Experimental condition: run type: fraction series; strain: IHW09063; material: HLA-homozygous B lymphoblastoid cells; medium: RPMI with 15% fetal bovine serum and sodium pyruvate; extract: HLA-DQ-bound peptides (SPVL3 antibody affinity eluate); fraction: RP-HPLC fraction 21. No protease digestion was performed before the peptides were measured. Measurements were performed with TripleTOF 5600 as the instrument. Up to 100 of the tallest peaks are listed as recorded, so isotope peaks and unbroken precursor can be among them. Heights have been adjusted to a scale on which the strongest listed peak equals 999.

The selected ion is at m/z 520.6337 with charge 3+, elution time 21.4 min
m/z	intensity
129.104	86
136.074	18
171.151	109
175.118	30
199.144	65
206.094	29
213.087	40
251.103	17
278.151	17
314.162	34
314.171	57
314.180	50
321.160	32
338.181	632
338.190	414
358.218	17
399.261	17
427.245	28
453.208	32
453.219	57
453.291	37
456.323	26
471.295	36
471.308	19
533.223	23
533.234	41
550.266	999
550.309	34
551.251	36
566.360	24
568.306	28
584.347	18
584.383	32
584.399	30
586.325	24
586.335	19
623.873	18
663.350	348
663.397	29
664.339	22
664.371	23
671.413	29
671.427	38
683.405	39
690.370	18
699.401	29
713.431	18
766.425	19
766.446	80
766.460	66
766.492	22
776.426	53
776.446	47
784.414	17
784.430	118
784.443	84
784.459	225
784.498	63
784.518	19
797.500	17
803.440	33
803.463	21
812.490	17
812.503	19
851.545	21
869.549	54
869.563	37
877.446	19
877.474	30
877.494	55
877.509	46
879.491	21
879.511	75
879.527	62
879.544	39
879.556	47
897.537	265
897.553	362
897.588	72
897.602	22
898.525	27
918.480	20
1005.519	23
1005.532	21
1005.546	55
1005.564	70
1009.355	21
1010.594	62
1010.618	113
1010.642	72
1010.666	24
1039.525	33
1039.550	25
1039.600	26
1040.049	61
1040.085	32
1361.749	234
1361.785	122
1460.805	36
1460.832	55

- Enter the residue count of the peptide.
  13 residues long.

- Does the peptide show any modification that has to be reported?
  No, there is none to report.

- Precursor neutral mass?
  1558.879 Da = 3 × (m/z − 1.00728).

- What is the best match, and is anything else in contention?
  VVDLKQTIIPDYR (very strong, 99%)

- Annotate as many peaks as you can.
  175.12,y1 +R
338.18,y2 +Y
453.21,y3 +D
550.27,y4 +P
663.35,y5 +I
776.43,y6 +I
877.47,y7 +T
1005.53,y8 +Q
1361.75,y11 +DLK
1460.81,y12 +V
199.14,b2 +VV
314.17,b3 +D
683.41,b6 +LKQ
784.46,b7 +T
897.54,b8 +I
1010.62,b9 +I
321.16,y2-NH3
533.23,y4-NH3
766.45,b7-H2O
879.53,b8-H2O
171.15,a2
869.55,a8
213.09,internal PD
471.30,internal LKQT
136.07,imm(Y)

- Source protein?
  Immunoglobulin heavy constant gamma 1 (IGHG1, P01857), residues 380 to 392 (other genes whose proteins hold it: 1).